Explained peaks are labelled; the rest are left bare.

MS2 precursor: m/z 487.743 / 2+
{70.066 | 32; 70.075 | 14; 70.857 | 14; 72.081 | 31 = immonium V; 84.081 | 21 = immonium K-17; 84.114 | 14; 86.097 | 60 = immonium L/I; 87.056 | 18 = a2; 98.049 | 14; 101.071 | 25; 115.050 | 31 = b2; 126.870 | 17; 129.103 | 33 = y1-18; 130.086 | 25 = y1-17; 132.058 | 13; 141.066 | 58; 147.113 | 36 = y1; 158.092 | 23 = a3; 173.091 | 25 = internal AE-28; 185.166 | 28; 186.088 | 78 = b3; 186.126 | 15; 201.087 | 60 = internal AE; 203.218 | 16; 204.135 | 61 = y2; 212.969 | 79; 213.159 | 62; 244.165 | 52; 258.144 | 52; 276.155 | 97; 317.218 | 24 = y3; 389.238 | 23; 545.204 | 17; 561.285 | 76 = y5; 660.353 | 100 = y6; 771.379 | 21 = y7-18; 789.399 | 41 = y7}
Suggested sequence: GGAEVDELGK (confidence 99%)
Molecular formula: C40H67N11O17; Backbone bonds with an ion: 7 of 9; From protein: Phosphatidylethanolamine-binding protein 1 (PEBP1, P13696); Residues: 30-39; Precursor neutral mass: 973.471 Da; Peptide ends: one end was not made by the enzyme; Order taken from the database: D6-E7

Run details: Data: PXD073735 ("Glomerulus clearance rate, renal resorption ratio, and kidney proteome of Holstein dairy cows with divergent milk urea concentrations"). In terms of species, the sample is from Bos taurus. Experimental condition: strain: German Holstein; material: kidney cortex and medulla; medium: total mixed ration, 15% crude protein. For digestion, trypsin was used. Instrument: Q Exactive HF.